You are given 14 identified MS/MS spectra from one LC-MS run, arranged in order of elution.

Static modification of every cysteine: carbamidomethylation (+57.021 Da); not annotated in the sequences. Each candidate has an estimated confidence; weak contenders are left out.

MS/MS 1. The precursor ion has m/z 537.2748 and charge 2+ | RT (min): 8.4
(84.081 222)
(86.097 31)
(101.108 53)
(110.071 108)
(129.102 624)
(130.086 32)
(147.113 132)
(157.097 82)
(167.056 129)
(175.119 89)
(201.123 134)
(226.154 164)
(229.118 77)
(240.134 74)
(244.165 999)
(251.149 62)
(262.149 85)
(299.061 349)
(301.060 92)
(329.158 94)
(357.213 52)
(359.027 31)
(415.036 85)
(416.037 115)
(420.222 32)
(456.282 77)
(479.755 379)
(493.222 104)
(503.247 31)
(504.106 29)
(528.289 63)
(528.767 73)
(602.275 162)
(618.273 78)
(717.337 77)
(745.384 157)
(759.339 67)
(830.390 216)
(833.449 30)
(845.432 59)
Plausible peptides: {"VEKVDSGDPK": "99%"}
Fragment ions:
m/z 84.08: K-NH3 immonium
m/z 101.11: K immonium
m/z 129.10: y1-H2O
m/z 130.09: y1-NH3
m/z 147.11: y1
m/z 201.12: a2
m/z 226.15: y2-H2O
m/z 229.12: b2
m/z 244.17: y2
m/z 357.21: b3
m/z 456.28: b4
m/z 503.25: y5
m/z 528.77: precursor-NH3 2+
m/z 618.27: y6
m/z 717.34: y7
m/z 830.39: b8
m/z 845.43: y8

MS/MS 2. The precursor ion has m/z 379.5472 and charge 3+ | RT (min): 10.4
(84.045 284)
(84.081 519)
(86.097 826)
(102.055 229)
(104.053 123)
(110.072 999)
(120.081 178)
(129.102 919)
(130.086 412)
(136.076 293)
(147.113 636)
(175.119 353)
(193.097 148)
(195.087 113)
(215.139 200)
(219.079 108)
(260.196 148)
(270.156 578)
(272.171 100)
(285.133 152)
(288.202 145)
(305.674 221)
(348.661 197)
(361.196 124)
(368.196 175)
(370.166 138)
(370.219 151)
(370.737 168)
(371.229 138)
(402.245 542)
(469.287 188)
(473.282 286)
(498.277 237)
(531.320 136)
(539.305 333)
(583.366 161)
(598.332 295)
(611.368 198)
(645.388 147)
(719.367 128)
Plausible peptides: {"NRVVEHNIR": "99%"}
Fragment ions:
m/z 84.05: E-H2O immonium
m/z 86.10: L/I immonium
m/z 102.06: E immonium
m/z 110.07: H immonium
m/z 175.12: y1
m/z 270.16: y4 2+
m/z 288.20: y2
m/z 368.20: b6 2+
m/z 370.22: b3
m/z 402.25: y3
m/z 469.29: b4
m/z 539.31: y4
m/z 598.33: b5

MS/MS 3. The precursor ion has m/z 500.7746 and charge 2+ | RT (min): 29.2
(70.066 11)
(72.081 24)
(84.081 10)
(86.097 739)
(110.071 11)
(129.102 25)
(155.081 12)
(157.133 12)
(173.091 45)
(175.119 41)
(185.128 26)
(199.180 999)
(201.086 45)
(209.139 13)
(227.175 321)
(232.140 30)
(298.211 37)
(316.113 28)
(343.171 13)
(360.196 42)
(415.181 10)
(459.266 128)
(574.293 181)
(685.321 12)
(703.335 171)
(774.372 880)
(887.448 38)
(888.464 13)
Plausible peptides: {"LIAEDVQGR": "99%"}
Fragment ions:
m/z 72.08: V immonium
m/z 86.10: L/I immonium
m/z 157.13: internal-IA-CO
m/z 173.09: internal-AE-CO
m/z 175.12: y1
m/z 185.13: internal-IA
m/z 199.18: a2
m/z 201.09: internal-AE
m/z 227.18: b2
m/z 232.14: y2
m/z 298.21: b3
m/z 316.11: internal-AED
m/z 343.17: y3-NH3
m/z 360.20: y3
m/z 415.18: internal-AEDV
m/z 459.27: y4
m/z 574.29: y5
m/z 685.32: y6-H2O
m/z 703.34: y6
m/z 774.37: y7
m/z 887.45: y8

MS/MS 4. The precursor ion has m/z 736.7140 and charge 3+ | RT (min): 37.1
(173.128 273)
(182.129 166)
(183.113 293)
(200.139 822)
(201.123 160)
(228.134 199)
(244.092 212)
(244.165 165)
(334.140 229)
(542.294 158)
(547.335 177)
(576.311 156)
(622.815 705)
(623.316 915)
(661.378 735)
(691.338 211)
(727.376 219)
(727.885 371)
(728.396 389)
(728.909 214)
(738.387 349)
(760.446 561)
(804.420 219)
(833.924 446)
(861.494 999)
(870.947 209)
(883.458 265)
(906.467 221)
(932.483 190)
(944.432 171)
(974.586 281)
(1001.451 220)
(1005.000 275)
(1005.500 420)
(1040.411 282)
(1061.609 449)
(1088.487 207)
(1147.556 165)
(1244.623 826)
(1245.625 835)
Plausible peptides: {"AKNEVGESSSSASLTVNFRPK": "99%"}
Fragment ions:
m/z 173.13: internal-SL-CO
m/z 182.13: b2-H2O
m/z 183.11: b2-NH3
m/z 200.14: b2
m/z 201.12: internal-SL
m/z 244.09: internal-NE
m/z 244.17: y2
m/z 542.29: b5
m/z 547.34: y4
m/z 661.38: y5
m/z 760.45: y6
m/z 833.92: y16 2+
m/z 861.49: y7
m/z 883.46: y17 2+
m/z 974.59: y8
m/z 1005.00: y19 2+
m/z 1005.50: y19 2+ isotope
m/z 1061.61: y9
Another precursor seems to contribute: QVPSQQLDNISSR (2+), giving b2 228.13, y5 576.31, y6 691.34, y7 804.42, y8 932.48, y11 1244.62

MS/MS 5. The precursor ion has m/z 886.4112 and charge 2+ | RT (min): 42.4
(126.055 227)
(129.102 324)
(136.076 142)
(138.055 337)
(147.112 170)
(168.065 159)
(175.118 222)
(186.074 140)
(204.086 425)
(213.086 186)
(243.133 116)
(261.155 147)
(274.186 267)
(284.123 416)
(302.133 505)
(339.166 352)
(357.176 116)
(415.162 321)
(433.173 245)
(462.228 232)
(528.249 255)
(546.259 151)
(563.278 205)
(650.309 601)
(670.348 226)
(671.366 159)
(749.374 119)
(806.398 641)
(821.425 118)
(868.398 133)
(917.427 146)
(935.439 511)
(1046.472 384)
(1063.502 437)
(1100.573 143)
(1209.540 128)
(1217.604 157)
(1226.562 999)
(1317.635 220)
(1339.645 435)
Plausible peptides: {"ETAMLYQEGVSTSNNK": "99%"}
Fragment ions:
m/z 129.10: y1-H2O
m/z 136.08: Y immonium
m/z 147.11: y1
m/z 213.09: b2-H2O
m/z 261.16: y2
m/z 284.12: b3-H2O
m/z 302.13: b3
m/z 415.16: b4-H2O
m/z 433.17: b4
m/z 462.23: y4
m/z 528.25: b5-H2O
m/z 546.26: b5
m/z 563.28: y5
m/z 650.31: y6
m/z 749.37: y7
m/z 806.40: y8
m/z 917.43: y9-H2O
m/z 935.44: y9
m/z 1046.47: y10-NH3
m/z 1063.50: y10
m/z 1209.54: b11
m/z 1226.56: y11
m/z 1339.65: y12

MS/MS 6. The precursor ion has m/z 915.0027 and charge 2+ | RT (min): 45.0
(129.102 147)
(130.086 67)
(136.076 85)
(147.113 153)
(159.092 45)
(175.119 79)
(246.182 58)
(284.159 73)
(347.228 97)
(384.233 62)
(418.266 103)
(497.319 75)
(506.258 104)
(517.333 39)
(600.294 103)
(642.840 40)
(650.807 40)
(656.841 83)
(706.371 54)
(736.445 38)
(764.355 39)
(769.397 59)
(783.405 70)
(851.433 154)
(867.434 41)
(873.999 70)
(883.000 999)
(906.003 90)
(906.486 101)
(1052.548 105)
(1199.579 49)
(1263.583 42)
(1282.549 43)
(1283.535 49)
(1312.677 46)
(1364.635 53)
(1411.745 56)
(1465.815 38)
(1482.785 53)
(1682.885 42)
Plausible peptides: {"LNRLPAAGSGDM[Oxidation]IVATVK": "99%"}
Fragment ions:
m/z 129.10: y1-H2O
m/z 130.09: y1-NH3
m/z 147.11: y1
m/z 246.18: y2
m/z 347.23: y3
m/z 384.23: b3
m/z 418.27: y4
m/z 497.32: b4
m/z 517.33: y5
m/z 600.29: b12 2+
m/z 656.84: b13 2+
m/z 706.37: b14 2+
m/z 736.45: b7
m/z 783.41: b16-H2O 2+
m/z 883.00: precursor-CH4SO 2+
m/z 906.00: precursor-H2O 2+
m/z 906.49: precursor-NH3 2+
m/z 1052.55: b11
m/z 1199.58: b12
m/z 1312.68: b13
m/z 1411.75: b14
m/z 1482.79: b15
m/z 1682.89: b17

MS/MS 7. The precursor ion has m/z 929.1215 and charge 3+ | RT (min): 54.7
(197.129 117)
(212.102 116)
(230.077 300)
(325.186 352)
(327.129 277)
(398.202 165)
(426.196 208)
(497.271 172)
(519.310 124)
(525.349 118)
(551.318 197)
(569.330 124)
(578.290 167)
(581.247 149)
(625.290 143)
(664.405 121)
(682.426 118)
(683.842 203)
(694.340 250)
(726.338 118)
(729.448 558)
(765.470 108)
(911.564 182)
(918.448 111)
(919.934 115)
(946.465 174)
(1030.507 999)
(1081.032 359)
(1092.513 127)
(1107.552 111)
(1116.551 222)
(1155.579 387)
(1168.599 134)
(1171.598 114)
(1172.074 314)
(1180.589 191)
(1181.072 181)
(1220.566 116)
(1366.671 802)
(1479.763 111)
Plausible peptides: {"DNPVQATPAGPEELPNPGTMEDLHKK": "90%"}
Fragment ions:
m/z 197.13: internal-PV
m/z 212.10: internal-NP
m/z 230.08: b2
m/z 325.19: internal-PVQ
m/z 327.13: b3
m/z 398.20: a4
m/z 426.20: b4
m/z 497.27: internal-PVQAT
m/z 525.35: y4
m/z 578.29: y10 2+
m/z 625.29: b6
m/z 683.84: y12 2+
m/z 726.34: b7
m/z 946.47: y17 2+
m/z 1030.51: y19 2+
m/z 1081.03: y20 2+
m/z 1107.55: y21-H2O 2+
m/z 1116.55: y21 2+
m/z 1155.58: y10
m/z 1172.07: y22-NH3 2+
m/z 1180.59: y22 2+
m/z 1366.67: y12
m/z 1479.76: y13

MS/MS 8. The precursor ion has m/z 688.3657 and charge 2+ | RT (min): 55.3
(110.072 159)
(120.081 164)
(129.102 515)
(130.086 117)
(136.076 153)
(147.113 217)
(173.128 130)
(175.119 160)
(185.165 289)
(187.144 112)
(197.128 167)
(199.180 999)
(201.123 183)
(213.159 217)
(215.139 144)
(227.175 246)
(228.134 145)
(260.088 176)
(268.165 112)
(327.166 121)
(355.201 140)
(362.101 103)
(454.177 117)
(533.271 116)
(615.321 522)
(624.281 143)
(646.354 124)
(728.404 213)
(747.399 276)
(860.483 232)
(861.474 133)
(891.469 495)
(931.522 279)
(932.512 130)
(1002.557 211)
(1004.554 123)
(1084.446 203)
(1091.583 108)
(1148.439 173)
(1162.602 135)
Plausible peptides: {"GDSLAALTLNNSAK with an M+1 precursor": "90%"}
Fragment ions:
m/z 129.10: y1-H2O
m/z 130.09: y1-NH3
m/z 147.11: y1
m/z 201.12: y2-NH3
m/z 260.09: b3
m/z 533.27: y5
m/z 646.35: y6
m/z 747.40: y7
m/z 860.48: y8
m/z 931.52: y9
m/z 1002.56: y10

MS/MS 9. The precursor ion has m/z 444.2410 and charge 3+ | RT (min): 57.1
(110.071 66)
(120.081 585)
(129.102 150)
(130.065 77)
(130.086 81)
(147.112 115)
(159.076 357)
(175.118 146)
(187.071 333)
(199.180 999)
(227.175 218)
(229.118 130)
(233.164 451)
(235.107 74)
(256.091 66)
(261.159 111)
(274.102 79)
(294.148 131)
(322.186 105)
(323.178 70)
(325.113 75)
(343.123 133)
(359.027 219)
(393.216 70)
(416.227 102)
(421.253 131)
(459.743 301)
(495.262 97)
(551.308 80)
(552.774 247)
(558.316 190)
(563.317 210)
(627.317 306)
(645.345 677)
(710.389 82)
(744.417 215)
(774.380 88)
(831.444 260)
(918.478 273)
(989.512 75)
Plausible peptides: {"LLDASSVSHVFR": "99%"}
Fragment ions:
m/z 110.07: H immonium
m/z 120.08: F immonium
m/z 159.08: internal-AS
m/z 175.12: y1
m/z 187.07: internal-DA
m/z 199.18: a2
m/z 227.18: b2
m/z 229.12: internal-LD
m/z 256.09: internal-DAS-H2O
m/z 274.10: internal-DAS
m/z 322.19: y2
m/z 323.18: y5 2+
m/z 416.23: y7 2+
m/z 421.25: y3
m/z 459.74: y8 2+
m/z 495.26: y9 2+
m/z 552.77: y10 2+
m/z 558.32: y4
m/z 645.35: y5
m/z 744.42: y6
m/z 831.44: y7
m/z 918.48: y8
m/z 989.51: y9

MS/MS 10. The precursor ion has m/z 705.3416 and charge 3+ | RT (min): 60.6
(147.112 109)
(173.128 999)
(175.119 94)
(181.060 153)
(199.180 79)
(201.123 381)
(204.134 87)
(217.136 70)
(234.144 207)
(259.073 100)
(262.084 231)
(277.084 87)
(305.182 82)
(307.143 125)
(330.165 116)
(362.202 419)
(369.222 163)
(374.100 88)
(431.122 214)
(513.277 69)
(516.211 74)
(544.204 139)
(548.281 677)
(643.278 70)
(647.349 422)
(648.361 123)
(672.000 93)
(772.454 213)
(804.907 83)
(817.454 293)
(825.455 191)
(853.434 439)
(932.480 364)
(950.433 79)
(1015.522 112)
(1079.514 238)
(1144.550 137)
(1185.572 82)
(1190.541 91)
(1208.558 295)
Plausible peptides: {"NM[Oxidation]FPPNLVEACIAQHQTK": "90%"}
Fragment ions:
m/z 147.11: y1
m/z 262.08: b2
m/z 513.28: y4
m/z 804.91: y14 2+
m/z 825.46: y7
m/z 853.43: y15 2+
m/z 1185.57: y10
Another precursor seems to contribute: SIEM[Oxidation]DGLVWGASK (2+), giving b2 201.12, y2 234.14, y3 305.18, b3 330.17, y4 362.20, y5 548.28, y6 647.35, y8 817.45, y9 932.48, y10 1079.51, y11 1208.56

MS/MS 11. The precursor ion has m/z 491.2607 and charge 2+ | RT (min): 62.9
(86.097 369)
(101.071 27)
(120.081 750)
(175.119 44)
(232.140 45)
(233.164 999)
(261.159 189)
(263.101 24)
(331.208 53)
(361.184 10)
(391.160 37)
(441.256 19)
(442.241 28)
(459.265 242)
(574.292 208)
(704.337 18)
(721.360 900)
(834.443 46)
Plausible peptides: {"FIFDQVGR": "99%"}
Fragment ions:
m/z 86.10: L/I immonium
m/z 101.07: Q immonium
m/z 120.08: F immonium
m/z 175.12: y1
m/z 232.14: y2
m/z 233.16: a2
m/z 261.16: b2
m/z 263.10: internal-FD
m/z 331.21: y3
m/z 361.18: y6 2+
m/z 391.16: internal-FDQ
m/z 441.26: y4-H2O
m/z 442.24: y4-NH3
m/z 459.27: y4
m/z 574.29: y5
m/z 704.34: y6-NH3
m/z 721.36: y6
m/z 834.44: y7

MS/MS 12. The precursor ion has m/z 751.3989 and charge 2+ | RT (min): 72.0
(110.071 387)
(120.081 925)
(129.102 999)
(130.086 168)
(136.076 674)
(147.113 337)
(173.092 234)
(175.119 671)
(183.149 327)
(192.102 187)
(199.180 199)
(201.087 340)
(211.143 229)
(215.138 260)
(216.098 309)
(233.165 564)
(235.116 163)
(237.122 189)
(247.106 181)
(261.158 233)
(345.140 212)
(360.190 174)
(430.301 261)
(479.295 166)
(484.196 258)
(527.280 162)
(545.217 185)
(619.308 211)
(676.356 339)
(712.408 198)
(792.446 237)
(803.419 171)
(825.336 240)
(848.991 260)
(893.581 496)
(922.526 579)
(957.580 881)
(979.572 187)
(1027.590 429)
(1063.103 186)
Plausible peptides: {"AETNEPGM[Oxidation]LIGLIK": "90%"}
Fragment ions:
m/z 129.10: y1-H2O
m/z 130.09: y1-NH3
m/z 147.11: y1
m/z 173.09: a2
m/z 201.09: b2
m/z 430.30: y4
m/z 479.30: y9 2+
m/z 545.22: b5
m/z 893.58: y9-CH4SO
m/z 957.58: y9

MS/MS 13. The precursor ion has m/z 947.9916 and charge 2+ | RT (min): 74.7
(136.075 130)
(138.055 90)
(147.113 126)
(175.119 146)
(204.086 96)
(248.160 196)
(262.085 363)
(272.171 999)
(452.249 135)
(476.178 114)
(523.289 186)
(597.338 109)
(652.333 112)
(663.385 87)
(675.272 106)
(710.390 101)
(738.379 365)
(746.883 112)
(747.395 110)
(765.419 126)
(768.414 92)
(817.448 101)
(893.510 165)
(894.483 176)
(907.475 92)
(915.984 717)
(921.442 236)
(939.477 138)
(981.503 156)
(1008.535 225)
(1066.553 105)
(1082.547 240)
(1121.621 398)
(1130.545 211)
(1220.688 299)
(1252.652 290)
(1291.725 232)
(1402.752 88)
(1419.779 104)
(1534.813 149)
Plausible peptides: {"GGM[Oxidation]VDQAVLDKLEAGFTK": "90%"}
Fragment ions:
m/z 147.11: y1
m/z 248.16: y2
m/z 262.09: b3
m/z 452.25: y4
m/z 476.18: b5
m/z 523.29: y5
m/z 652.33: y6
m/z 675.27: b7
m/z 710.39: y13 2+
m/z 747.40: y7-H2O
m/z 765.42: y7
m/z 817.45: y15 2+
m/z 893.51: y8
m/z 915.98: precursor-CH4SO 2+
m/z 939.48: precursor-NH3 2+
m/z 1008.54: y9
m/z 1066.55: b11-CH4SO
m/z 1121.62: y10
m/z 1130.55: b11
m/z 1220.69: y11
m/z 1291.73: y12
m/z 1402.75: y13-NH3
m/z 1419.78: y13
m/z 1534.81: y14
Another precursor seems to contribute: ELHGLITVESEVNAVGITSGVPDEHIK (3+), giving b6 663.39, y6 738.38, y9 981.50, y10 1082.55, y12 1252.65

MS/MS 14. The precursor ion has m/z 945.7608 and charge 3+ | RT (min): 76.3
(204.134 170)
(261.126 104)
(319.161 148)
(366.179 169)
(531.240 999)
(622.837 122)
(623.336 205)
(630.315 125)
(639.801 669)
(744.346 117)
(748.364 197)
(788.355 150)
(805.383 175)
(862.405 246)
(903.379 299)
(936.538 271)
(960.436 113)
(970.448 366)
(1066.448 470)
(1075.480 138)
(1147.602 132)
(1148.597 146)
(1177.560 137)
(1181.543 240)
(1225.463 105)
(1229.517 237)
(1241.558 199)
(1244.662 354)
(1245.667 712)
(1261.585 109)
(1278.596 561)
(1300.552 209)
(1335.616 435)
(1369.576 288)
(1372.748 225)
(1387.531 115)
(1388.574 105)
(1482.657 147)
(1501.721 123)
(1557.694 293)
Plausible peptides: {"DHLSTFSDYYASLGPPNPENVPDDGK": "99%"}
Fragment ions:
m/z 204.13: y2
m/z 319.16: y3
m/z 366.18: b3
m/z 531.24: y5
m/z 630.32: y6
m/z 639.80: y12 2+
m/z 744.35: y7
m/z 788.36: b7
m/z 903.38: b8
m/z 970.45: y9
m/z 1066.45: b9
m/z 1181.54: y11
m/z 1229.52: b10
m/z 1261.59: y12-NH3
m/z 1278.60: y12
m/z 1300.55: b11
m/z 1335.62: y13
m/z 1369.58: b12-H2O
m/z 1482.66: b13-H2O
m/z 1557.69: b14

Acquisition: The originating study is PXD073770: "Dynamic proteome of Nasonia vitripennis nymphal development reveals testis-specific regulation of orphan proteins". The biological source of the sample is Nasonia vitripennis. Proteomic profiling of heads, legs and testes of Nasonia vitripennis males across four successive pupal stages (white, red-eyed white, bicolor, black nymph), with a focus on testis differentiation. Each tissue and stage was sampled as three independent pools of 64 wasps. Peptides were produced with trypsin as the protease. Acquisition was done on Q Exactive HF.